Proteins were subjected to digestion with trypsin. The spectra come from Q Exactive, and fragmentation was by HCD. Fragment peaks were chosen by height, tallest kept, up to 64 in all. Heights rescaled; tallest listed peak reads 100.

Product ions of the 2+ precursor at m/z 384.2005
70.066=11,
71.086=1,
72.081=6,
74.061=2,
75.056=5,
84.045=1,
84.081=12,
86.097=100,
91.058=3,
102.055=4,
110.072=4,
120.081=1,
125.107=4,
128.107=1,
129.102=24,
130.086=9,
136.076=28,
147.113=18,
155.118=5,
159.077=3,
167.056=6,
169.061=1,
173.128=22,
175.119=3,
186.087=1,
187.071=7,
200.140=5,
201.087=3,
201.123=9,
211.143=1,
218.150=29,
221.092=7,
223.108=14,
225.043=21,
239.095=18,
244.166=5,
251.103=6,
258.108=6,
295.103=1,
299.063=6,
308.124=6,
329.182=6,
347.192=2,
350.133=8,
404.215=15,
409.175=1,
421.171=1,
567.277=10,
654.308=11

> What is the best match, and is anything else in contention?
LSYGEAK (very strong)

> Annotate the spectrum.
84.045 → Imm-E-H2O
84.081 → Imm-K-NH3
86.097 → Imm-L/I
102.055 → Imm-E
129.102 → y1-H2O+
130.086 → y1-NH3+
136.076 → Imm-Y
147.113 → y1+
159.077 → int. GE-CO
169.061 → int. GE-H2O
173.128 → a2+
187.071 → int. GE
200.140 → y2-H2O+
201.087 → int. EA
201.123 → b2+
218.150 → y2+
221.092 → int. YG
223.108 → int. SY-CO
251.103 → int. SY
258.108 → int. GEA
308.124 → int. SYG
329.182 → y3-H2O+
347.192 → y3+
350.133 → int. YGE
404.215 → y4+
421.171 → int. YGEA
567.277 → y5+
654.308 → y6+

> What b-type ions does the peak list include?
b2.

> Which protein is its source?
Double-stranded RNA-specific adenosine deaminase (ADAR, P55265), residues 1180 to 1186.

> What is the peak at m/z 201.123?
m/z 201.123 is labelled b2+, which refers to the first 2 residues (LS), charge 1+.

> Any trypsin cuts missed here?
No missed cleavages.